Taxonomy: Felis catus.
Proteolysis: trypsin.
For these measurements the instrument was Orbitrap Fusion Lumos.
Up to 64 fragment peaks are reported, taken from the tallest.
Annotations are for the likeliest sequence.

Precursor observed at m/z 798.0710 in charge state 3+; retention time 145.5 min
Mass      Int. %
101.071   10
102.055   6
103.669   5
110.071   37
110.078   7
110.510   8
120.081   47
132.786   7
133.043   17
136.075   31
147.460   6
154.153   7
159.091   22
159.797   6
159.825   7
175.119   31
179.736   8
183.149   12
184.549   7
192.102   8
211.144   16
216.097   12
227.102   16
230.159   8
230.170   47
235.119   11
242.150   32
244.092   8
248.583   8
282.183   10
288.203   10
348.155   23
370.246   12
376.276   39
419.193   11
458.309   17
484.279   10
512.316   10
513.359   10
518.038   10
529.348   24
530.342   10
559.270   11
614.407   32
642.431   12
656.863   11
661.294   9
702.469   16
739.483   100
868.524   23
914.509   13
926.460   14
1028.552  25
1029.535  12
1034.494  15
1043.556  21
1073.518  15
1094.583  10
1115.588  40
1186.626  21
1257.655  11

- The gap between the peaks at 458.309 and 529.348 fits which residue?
  Between the peaks lies a gap of 71.039, matching alanine (A), for which the residue mass is 71.037.

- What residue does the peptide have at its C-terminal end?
  R, arginine.

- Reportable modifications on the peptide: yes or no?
  Yes, this peptide has carbamidomethylation on C6 and carbamidomethylation on C13.

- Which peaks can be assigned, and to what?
  imm Q 101.071, imm E 102.055, imm C(cam) 133.043, imm Y 136.075, y1 175.119, int PL-CO 183.149, int PL 211.144, int EP 227.102, b2 242.150, int PLA 282.183, y2 288.203, y7++ 370.246, y4 458.309, b4 484.279, y5-NH3 512.316, y5 529.348, y6 642.431, y7 739.483, y8 868.524, y9 1028.552, b8 1034.494, y10 1115.588, y11 1186.626, y12 1257.655

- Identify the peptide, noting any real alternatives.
  LQLEYC(+57.02)NLTAASC(+57.02)EPLAAVLR (confidence 99%)

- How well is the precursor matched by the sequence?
  The theoretical m/z is 798.0715, which gives an error of -0.6 ppm.

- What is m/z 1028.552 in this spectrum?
  m/z 1028.552 represents y9, namely the last 9 residues (CEPLAAVLR), charge 1+.